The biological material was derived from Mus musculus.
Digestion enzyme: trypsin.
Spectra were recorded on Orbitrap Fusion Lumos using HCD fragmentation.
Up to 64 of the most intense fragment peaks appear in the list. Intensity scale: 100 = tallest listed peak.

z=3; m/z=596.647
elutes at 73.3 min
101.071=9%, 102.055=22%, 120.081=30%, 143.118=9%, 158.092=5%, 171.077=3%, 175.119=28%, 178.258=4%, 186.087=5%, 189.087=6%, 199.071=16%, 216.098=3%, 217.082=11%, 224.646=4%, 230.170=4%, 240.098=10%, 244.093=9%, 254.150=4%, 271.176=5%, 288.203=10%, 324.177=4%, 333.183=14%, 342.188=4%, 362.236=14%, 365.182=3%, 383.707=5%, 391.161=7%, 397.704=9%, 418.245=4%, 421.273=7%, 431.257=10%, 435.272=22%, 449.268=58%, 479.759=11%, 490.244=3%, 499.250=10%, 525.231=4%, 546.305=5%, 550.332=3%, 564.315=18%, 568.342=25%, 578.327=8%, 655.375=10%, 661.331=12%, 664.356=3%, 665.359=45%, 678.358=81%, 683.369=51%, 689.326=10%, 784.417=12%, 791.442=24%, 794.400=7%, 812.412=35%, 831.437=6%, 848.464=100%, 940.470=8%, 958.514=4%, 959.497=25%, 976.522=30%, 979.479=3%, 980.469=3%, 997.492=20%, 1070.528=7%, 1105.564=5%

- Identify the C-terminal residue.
  Arginine [R].

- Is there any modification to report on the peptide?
  Yes, it bears a TMTpro tag on the N-terminus.

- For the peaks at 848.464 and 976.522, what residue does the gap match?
  A gap of 128.058 fits glutamine (Q), residue mass 128.059.

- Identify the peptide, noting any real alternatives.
  (tmtpro)-GSFSEQGINEFLR (99%)

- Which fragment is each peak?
  175.12  y1
288.20  y2
435.27  y3
564.32  y4
678.36  y5
791.44  y6
848.46  y7
976.52  y8
1105.56  y9
362.24  b1
449.27  b2
683.37  b4
812.41  b5
940.47  b6
997.49  b7
158.09  y1-NH3
271.18  y2-NH3
418.25  y3-NH3
546.31  y4-H2O
661.33  y5-NH3
831.44  y7-NH3
958.51  y8-H2O
959.50  y8-NH3
479.76  y8-H2O++
431.26  b2-H2O
578.33  b3-H2O
665.36  b4-H2O
794.40  b5-H2O
979.48  b7-H2O
980.47  b7-NH3
421.27  a2
568.34  a3
655.38  a4
784.42  a5
186.09  QG internal
189.09  SE-CO internal
199.07  SE-H2O internal
216.10  NE-CO internal
217.08  SE internal
244.09  NE internal
391.16  NEF internal
101.07  imm Q
102.06  imm E
120.08  imm F